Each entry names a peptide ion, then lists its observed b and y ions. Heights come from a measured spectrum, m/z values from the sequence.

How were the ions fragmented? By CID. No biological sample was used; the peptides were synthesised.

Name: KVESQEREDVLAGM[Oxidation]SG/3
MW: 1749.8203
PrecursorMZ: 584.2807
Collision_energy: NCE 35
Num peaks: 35
163.071 1 y2
179.110 1 b3^2+
228.171 2 b2
310.107 1 y3
351.177 1 b6^2+
357.213 1 b3
367.128 5 y4
429.227 1 b7^2+
438.165 7 y5
444.245 1 b4
493.749 1 b8^2+
525.748 1 y10^2+
551.249 16 y6
551.262 16 b9^2+
572.304 28 b5
590.269 1 y11^2+
600.796 9 b10^2+
650.318 1 y7
654.298 1 y12^2+
657.338 29 b11^2+
692.857 84 b12^2+
697.814 1 y13^2+
701.346 2 b6
721.368 37 b13^2+
762.336 1 y14^2+
765.345 1 y8
794.885 100 b14^2+
811.870 2 y15^2+
838.401 2 b15^2+
857.448 1 b7
894.387 1 y9
986.490 1 b8
1101.517 1 b9
1200.585 1 b10
1313.670 1 b11

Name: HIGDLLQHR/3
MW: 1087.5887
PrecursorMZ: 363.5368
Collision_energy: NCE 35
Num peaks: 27
126.079 1 b2^2+
156.593 3 y2^2+
175.119 9 y1
212.103 15 b4^2+
220.622 4 y3^2+
251.150 16 b2
268.645 1 b5^2+
277.164 12 y4^2+
308.172 1 b3
312.178 37 y2
325.187 12 b6^2+
333.706 84 y5^2+
389.216 1 b7^2+
391.219 1 y6^2+
419.730 47 y7^2+
423.199 67 b4
440.236 100 y3
457.746 3 b8^2+
476.272 34 y8^2+
536.283 97 b5
553.320 9 y4
649.367 16 b6
666.405 1 y5
777.425 3 b7
781.432 1 y6
838.453 1 y7
914.484 1 b8

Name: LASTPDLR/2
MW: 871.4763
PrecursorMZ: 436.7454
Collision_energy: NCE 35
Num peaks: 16
175.119 1 y1
185.128 32 b2
250.645 3 y4^2+
272.160 4 b3
288.203 22 y2
344.685 4 y6^2+
373.208 8 b4
380.203 1 y7^2+
403.230 1 y3
470.261 1 b5
500.283 37 y4
585.288 10 b6
601.330 9 y5
688.362 100 y6
698.372 1 b7
759.400 6 y7

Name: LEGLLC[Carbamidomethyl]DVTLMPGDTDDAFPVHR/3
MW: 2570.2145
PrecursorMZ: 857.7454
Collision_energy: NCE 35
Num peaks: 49
243.134 1 b2
254.653 1 y4^2+
300.155 5 b3
312.178 2 y2
328.187 1 y5^2+
363.706 1 y6^2+
411.246 1 y3
413.239 6 b4
421.219 2 y7^2+
478.733 1 y8^2+
508.299 23 y4
526.324 5 b5
529.257 4 y9^2+
586.770 1 y10^2+
615.281 2 y11^2+
655.367 13 y5
663.807 71 y12^2+
686.354 3 b6
726.405 7 y6
729.328 50 y13^2+
785.870 18 y14^2+
801.381 5 b7
836.393 43 y15^2+
841.432 9 y7
885.928 9 y16^2+
900.450 6 b8
943.441 27 y17^2+
956.458 4 y8
1001.497 6 b9
1023.456 100 y18^2+
1057.506 5 y9
1079.998 83 y19^2+
1114.581 16 b10
1165.051 73 y21^2+
1172.533 1 y10
1229.555 6 y11
1229.573 6 y22^2+
1245.622 18 b11
1326.607 27 y12
1342.675 1 b12
1399.696 1 b13
1457.648 4 y13
1514.723 1 b14
1570.732 1 y14
1615.771 1 b15
1671.780 1 y15
1770.848 1 y16
1845.824 1 b17
1916.862 1 b18

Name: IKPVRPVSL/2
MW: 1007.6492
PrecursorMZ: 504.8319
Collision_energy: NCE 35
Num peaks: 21
219.134 1 y2
242.186 22 b2
286.182 1 y5^2+
297.708 1 b5^2+
335.716 1 y6^2+
339.239 1 b3
346.234 1 b6^2+
384.242 9 y7^2+
395.769 1 b7^2+
415.255 1 y4
438.307 4 b4
439.285 5 b8^2+
448.290 8 y8^2+
571.356 1 y5
594.409 1 b5
670.425 1 y6
691.461 1 b6
767.477 100 y7
790.530 1 b7
877.562 1 b8
895.572 1 y8

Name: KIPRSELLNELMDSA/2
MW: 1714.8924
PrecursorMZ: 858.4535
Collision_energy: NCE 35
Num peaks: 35
242.186 1 b2
292.114 1 y3
339.239 1 b3
423.154 4 y4
469.295 1 b8^2+
495.340 2 b4
526.317 1 b9^2+
536.238 5 y5
582.372 3 b5
590.838 4 b10^2+
647.380 17 b11^2+
665.281 2 y6
689.338 1 y12^2+
711.415 6 b6
712.900 19 b12^2+
737.864 26 y13^2+
770.414 100 b13^2+
779.324 4 y7
794.406 7 y14^2+
813.930 34 b14^2+
824.499 11 b7
892.408 3 y8
937.583 16 b8
1005.492 2 y9
1051.626 9 b9
1134.535 1 y10
1180.668 15 b10
1221.567 1 y11
1293.753 13 b11
1377.668 1 y12
1424.793 2 b12
1474.721 23 y13
1539.820 1 b13
1587.805 2 y14
1626.852 1 b14